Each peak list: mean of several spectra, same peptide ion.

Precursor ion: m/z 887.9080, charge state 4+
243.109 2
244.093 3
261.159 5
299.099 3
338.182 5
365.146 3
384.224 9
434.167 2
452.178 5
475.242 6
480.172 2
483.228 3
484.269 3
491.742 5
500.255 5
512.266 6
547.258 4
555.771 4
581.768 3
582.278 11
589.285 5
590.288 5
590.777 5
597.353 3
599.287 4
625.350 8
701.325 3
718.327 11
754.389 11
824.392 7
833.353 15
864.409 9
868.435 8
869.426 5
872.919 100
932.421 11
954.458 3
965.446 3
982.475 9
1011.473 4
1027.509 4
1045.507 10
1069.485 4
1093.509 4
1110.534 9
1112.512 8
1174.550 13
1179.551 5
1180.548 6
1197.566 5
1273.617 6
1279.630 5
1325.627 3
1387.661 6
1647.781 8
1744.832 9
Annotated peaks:
- y(2), 338.182
- y(3), 475.242
- y(4), 589.285
- y(5), 718.327
- y(6), 833.353
- y(7), 932.421
- y(8), 1045.507
- y(9), 1174.550
- y(10), 1273.617
- y(11), 1387.661
- y(13), 1647.781
- y(13)(2+), 824.392
- y(14), 1744.832
- y(14)(2+), 872.919
- y(14)(3+), 582.278
- y(15)(2+), 954.458
- y(17)(2+), 1011.473
- y(19)(2+), 1112.512
- b(2), 261.159
- b(4), 512.266
- b(5), 625.350
- b(6), 754.389
- b(7), 868.435
- b(8), 982.475
- b(8)(2+), 491.742
- b(9), 1110.534
- b(9)(2+), 555.771
- b(10), 1197.566
- b(10)(2+), 599.287
- b(11), 1325.627
- y(14)-NH3(2+), 864.409
- b(8)-NH3, 965.446
- b(8)-NH3(2+), 483.228
- b(9)-NH3, 1093.509
- b(9)-NH3(2+), 547.258
- b(10)-H2O, 1179.551
- b(10)-NH3, 1180.548
- b(10)-NH3(2+), 590.777
- a(4), 484.269
- a(5), 597.353
- NQ internal, 243.109
- EN internal, 244.093
- b(7) isotope, 869.426
Putative IDs: {"LFNHLENNQSQSN(deam)GGYPPYNVELVDENHYR": "99%"}
PTMs: deamidation on N13; Matched intensity: 87%; Cleavages seen: 23 of 29; Taxon: Escherichia coli; Residues the ladder does not order: L1-F2, N3-H4, S12-N13, P18-Y19, Y29-R30

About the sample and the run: The sample was sourced from Escherichia coli. Fragmentation = HCD.